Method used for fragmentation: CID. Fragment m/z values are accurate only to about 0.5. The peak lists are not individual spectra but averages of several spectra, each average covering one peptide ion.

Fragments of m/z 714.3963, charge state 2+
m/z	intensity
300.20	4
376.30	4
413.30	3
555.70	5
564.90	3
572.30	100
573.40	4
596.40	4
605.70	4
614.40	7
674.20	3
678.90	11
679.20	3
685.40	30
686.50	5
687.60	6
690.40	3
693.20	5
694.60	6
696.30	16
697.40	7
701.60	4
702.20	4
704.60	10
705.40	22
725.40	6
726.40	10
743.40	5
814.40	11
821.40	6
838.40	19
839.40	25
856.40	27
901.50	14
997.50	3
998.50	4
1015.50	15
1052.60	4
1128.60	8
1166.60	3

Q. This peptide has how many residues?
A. 13 residues long.

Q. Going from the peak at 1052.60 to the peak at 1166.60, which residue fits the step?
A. They sit 114.00 apart, and that matches asparagine (N) (residue mass 114.04).

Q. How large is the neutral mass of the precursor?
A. M = (m/z − 1.00728) × 2 = 1426.778 Da.

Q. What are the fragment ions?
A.
- 376.30: y3 +NSR
- 572.30: y5 +PV
- 685.40: y6 +L
- 814.40: y7 +E
- 901.50: y8 +S
- 1015.50: y9 +N
- 1128.60: y10 +L
- 564.90: y10^2
- 300.20: b3 +SLV
- 413.30: b4 +L
- 614.40: b6 +NS
- 743.40: b7 +E
- 856.40: b8 +L
- 1052.60: b10 +PV
- 1166.60: b11 +N
- 997.50: y9-H2O
- 998.50: y9-NH3
- 596.40: b6-H2O
- 725.40: b7-H2O
- 726.40: b7-NH3
- 838.40: b8-H2O
- 839.40: b8-NH3
- 705.40: precursor-H2O^2
- 573.40: y5 13C
- 686.50: y6 13C

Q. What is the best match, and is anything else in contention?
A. SLVLNSELPVNSR (confident, 99%)

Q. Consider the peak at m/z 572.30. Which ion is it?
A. Ion: y5. m/z: 572.30. Corresponds to the last 5 residues (PVNSR), charge 1+.